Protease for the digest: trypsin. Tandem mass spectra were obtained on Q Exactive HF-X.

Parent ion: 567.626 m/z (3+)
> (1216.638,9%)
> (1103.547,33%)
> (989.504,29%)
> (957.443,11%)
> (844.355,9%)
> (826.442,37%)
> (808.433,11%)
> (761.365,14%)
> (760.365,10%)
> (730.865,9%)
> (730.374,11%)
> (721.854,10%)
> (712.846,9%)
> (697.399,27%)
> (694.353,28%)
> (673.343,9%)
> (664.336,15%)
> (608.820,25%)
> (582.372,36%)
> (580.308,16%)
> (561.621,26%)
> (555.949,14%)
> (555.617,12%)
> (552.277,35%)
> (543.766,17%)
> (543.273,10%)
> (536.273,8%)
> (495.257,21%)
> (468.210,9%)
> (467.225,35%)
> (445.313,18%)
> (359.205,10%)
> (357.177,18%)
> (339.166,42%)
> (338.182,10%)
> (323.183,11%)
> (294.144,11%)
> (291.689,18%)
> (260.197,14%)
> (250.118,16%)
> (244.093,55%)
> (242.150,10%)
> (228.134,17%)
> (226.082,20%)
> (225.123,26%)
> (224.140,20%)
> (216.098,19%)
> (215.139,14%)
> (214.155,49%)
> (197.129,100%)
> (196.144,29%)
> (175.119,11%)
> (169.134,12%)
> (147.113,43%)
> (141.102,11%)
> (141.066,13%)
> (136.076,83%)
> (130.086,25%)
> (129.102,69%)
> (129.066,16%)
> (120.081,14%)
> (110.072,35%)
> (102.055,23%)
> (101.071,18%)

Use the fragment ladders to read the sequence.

Precursor: m/z 567.626; charge: 3+; neutral mass: 1699.856 Da.

y series, C-terminal residue first, counted from water plus a proton (19.018):
y1 147.113: +128.095 = K
y2 260.197: +113.084 = L/I
y3 445.313: +185.116 = K(+57.02)
y4 582.372: +137.059 = H
y5 697.399: +115.027 = D
y6 826.442: +129.043 = E
y7 989.504: +163.062 = Y
y8 1103.547: +114.043 = N
y9 1216.638: +113.091 = L/I
Step from the final y ion to the whole peptide (MH+): 484.23 = a gap (residues unknown)

The steps fix {484.23}LNYEDHK[Carbamidomethyl]LK, where a mass stands for residues that they leave open. L stands for leucine or isoleucine, which have the same mass.

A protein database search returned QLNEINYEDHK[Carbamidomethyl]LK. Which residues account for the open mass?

484.23 = QLNE (calculated 484.228)
Peptide mass: 1699.853 Da (calculated).

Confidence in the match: strong
Identified fragments: y1 at 147.113 | y2 at 260.197 | y3 at 445.313 | y4 at 582.372 | y4^2 at 291.689 | y5 at 697.399 | y6 at 826.442 | y7 at 989.504 | y7^2 at 495.257 | y8 at 1103.547 | y8^2 at 552.277 | y9 at 1216.638 | y9^2 at 608.820 | y10^2 at 673.343 | b2 at 242.150 | y1-H2O at 129.102 | y1-NH3 at 130.086 | y6-H2O at 808.433 | y8-H2O^2 at 543.273 | y8-NH3^2 at 543.766 | y10-H2O^2 at 664.336 | y11-NH3^2 at 721.854 | b2-H2O at 224.140 | b2-NH3 at 225.123 | b3-H2O at 338.182 | b3-NH3 at 339.166 | b4-H2O at 467.225 | b4-NH3 at 468.210 | b5-H2O at 580.308 | b6-H2O at 694.353 | a1 at 101.071 | a2 at 214.155 | parent-H2O^3 at 561.621 | int. NE-CO at 216.098 | int. NE-H2O at 226.082 | int. LN at 228.134 | int. NE at 244.093 | int. HK[Carbamidomethyl] at 323.183 | int. LNE at 357.177 | imm(E) at 102.055 | imm(H) at 110.072 | imm(Y) at 136.076